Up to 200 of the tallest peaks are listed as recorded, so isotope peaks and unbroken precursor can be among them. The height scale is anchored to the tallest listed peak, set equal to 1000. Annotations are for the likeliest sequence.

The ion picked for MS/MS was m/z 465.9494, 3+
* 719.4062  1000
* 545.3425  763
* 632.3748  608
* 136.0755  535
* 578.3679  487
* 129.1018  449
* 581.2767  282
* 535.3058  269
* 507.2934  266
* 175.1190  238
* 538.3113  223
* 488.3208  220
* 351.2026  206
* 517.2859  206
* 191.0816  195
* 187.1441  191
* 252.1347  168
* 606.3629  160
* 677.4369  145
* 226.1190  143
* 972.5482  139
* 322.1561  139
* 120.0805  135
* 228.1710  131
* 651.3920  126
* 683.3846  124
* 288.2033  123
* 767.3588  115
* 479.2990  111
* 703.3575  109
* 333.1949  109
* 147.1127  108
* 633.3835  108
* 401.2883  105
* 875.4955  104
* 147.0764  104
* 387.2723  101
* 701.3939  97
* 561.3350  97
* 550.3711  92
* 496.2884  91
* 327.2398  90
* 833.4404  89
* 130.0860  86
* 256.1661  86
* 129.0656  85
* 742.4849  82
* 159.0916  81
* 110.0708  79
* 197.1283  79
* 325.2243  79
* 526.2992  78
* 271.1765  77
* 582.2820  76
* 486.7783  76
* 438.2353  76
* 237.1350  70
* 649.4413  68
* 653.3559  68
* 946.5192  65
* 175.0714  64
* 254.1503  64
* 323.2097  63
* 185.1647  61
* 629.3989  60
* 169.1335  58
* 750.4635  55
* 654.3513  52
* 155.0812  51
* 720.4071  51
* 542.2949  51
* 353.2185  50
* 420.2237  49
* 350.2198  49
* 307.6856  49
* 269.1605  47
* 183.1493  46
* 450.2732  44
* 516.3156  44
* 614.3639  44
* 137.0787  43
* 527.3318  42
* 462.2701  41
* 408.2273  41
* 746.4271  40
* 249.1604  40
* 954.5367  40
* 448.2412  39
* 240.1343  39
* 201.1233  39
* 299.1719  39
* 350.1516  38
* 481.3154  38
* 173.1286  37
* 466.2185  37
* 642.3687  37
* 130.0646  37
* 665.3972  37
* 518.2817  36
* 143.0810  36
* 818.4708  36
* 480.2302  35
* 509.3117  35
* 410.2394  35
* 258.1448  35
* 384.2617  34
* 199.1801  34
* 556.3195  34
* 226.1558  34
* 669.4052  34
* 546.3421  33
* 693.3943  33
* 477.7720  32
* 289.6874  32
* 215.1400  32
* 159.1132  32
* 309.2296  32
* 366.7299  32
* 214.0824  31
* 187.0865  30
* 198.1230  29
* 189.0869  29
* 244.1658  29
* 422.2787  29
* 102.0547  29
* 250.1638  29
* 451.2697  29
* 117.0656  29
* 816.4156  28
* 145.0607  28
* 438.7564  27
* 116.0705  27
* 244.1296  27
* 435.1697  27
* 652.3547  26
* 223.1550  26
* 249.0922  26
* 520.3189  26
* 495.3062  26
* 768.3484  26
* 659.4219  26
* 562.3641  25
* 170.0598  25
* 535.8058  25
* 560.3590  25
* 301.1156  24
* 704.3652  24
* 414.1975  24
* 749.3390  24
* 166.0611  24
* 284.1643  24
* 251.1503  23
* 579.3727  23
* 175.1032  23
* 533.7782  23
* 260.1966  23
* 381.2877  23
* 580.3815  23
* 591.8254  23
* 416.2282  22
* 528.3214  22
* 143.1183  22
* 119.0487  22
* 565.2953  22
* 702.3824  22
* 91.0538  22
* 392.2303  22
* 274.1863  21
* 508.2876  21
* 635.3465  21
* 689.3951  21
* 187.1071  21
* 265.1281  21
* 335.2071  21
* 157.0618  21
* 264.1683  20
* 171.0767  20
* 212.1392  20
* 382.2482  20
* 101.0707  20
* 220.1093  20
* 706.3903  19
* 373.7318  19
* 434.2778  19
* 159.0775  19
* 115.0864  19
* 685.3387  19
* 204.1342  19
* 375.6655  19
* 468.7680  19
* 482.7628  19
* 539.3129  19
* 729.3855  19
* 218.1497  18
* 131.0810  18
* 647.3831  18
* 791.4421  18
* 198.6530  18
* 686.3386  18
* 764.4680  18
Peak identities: 175.1190: y1 +R | 288.2033: y2 +L | 401.2883: y3 +I | 488.3208: y4 +S | 545.3425: y5 +G | 632.3748: y6 +S | 719.4062: y7 +S | 818.4708: y8 +V | 875.4955: y9 +G | 972.5482: y10 +P | 486.7783: y10^2 | 535.3058: y11^2 +P | 228.1710: b2 +VK | 327.2398: b3 +V | 578.3679: b6 +PPG | 289.6874: b6^2 | 677.4369: b7 +V | 764.4680: b8 +S | 271.1765: y2-17 | 384.2617: y3-17 | 527.3318: y5-18 | 264.1683: y5-18^2 | 614.3639: y6-18 | 307.6856: y6-18^2 | 701.3939: y7-18 | 702.3824: y7-17 | 351.2026: y7-18^2 | 954.5367: y10-18 | 477.7720: y10-18^2 | 526.2992: y11-18^2 | 309.2296: b3-18 | 204.1342: b4-17^2 | 560.3590: b6-18 | 561.3350: b6-17 | 659.4219: b7-18 | 373.7318: b8-18^2 | 550.3711: a6 | 649.4413: a7 | 117.0656: internal SG-28 | 145.0607: internal SG | 147.0764: internal SS-28 | 155.0812: internal PG | 157.0618: internal SS-18 | 159.1132: internal VS-28 | 169.1335: internal VP-28 | 173.1286: internal SI-28 | 175.0714: internal SS | 187.1071: internal VS | 197.1283: internal VP | 201.1233: internal SI | 226.1190: internal GVS-18 | 240.1343: internal GSI-18 | 244.1296: internal GVS | 252.1347: internal PPG | 254.1503: internal PGV | 258.1448: internal GSI | 325.2243: internal KVP | 422.2787: internal KVPP | 438.2353: internal PPGVS | 535.8058: y11^2 iso1 | 546.3421: y5 iso1 | 579.3727: b6 iso1 | 633.3835: y6 iso1 | 720.4071: y7 iso1
Interpretation: VKVPPGVSSGSILR
Confidence in the match: 0.99
Close rivals: none close
Chemical formula: C62H110N18O18
Calculated mass: 1394.8245 Da
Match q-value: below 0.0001
Observed mass: 1394.826 Da
Residues the ladder does not order: V1-K2

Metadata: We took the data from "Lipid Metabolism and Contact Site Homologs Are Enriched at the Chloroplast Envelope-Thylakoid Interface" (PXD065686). Origin (species): Lathyrus oleraceus. Recorded for this sample: material: chloroplast membrane fraction; extract: sucrose gradient membrane fraction, in-gel tryptic digest. Digestion of the proteins employed trypsin. The mass spectrometer used for acquisition was Orbitrap Eclipse.